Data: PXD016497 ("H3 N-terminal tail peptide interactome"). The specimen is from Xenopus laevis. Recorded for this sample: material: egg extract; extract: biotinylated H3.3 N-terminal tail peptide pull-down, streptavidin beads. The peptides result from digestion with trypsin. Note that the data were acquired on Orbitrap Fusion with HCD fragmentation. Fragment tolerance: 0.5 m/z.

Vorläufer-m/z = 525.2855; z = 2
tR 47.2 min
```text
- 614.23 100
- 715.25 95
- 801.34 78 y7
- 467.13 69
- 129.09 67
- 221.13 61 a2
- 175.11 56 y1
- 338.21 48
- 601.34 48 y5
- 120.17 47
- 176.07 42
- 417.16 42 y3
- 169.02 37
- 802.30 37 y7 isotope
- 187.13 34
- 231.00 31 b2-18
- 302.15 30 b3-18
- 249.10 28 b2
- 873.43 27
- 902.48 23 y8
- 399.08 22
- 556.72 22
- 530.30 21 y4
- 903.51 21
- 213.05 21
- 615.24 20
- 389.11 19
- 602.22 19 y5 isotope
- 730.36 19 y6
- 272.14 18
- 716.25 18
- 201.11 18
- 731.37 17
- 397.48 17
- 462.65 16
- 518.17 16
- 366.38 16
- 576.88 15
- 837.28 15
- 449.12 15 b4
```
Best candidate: FTAEAILER
How sure: 99%
Lower-ranked matches: none
Modifications: none
Chemical formula: C47H76N12O15
Calculated monoisotopic mass: 1048.5553 Da
Error: +1.1 ppm
Bond coverage: 7 of 8
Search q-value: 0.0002
Measured neutral mass: 1048.556 Da
Order not shown by the fragments: L7-E8